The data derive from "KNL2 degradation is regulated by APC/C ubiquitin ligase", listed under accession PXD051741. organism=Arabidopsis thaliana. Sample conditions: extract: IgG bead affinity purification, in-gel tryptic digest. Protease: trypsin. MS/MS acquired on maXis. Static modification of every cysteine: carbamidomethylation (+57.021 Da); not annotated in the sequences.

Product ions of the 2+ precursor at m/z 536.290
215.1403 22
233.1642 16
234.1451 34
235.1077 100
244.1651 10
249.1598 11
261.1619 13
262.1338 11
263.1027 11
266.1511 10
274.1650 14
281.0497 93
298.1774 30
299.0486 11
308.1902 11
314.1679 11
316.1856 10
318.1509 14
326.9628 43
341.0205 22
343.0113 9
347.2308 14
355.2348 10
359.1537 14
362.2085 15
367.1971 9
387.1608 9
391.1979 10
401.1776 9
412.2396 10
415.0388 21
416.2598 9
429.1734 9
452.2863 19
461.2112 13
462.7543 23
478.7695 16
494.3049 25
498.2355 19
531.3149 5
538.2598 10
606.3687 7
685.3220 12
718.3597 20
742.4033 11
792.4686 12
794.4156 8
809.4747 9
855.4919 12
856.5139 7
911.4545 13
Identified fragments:
* 234.15 = y2
* 347.23 = y3
* 494.30 = y4
* 809.47 = y7
* 478.77 = y8++
* 263.10 = b2
* 235.11 = a2
* 298.18 = internal-TTL-H2O
* 316.19 = internal-TTL
* 362.21 = internal-TLF
Candidate peptides: {"DFTTLFLSK": "99%"}
Formula: C51H78N10O15
Calculated mass: 1070.5648 Da
Cleavages seen: 5 of 8